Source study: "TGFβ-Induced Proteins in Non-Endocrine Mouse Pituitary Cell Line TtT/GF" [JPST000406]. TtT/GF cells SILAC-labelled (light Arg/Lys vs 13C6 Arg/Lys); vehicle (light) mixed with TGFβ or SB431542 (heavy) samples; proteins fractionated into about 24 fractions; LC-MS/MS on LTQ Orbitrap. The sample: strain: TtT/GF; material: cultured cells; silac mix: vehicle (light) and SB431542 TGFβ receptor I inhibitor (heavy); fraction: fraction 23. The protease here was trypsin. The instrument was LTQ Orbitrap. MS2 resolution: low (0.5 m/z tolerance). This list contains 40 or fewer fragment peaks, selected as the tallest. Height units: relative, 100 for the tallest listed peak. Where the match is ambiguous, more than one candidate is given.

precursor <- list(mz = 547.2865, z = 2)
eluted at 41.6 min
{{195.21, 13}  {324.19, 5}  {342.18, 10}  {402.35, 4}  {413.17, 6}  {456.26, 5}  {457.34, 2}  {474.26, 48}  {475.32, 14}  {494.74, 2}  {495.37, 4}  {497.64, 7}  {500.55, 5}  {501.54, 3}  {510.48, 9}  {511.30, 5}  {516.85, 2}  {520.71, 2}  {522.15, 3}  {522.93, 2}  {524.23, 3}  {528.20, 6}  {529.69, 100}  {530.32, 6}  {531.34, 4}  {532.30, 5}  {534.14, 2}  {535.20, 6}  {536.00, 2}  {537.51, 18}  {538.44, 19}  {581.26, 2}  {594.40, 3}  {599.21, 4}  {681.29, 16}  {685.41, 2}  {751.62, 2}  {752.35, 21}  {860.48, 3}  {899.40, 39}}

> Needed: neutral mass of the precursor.
With 1.00728 as the proton mass, (m/z − 1.00728) × 2 = 1092.558 Da.

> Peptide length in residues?
It contains 9 residues.

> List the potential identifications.
  GHFASVWQR(+6.02) | 99%

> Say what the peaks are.
b2 195.21 | b3-H2O 324.19 | b3 342.18 | b4 413.17 | y3 495.37 | p-H2O^2+ 538.44 | b6-H2O 581.26 | y4 594.40 | b6 599.21 | y5 681.29 | y6 752.35 | y7 899.40

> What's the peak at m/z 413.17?
The peak at m/z 413.17 is assigned to b4, which represents the first 4 residues (GHFA), charge 1+.

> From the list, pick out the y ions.
y3, y4, y5, y6 and y7.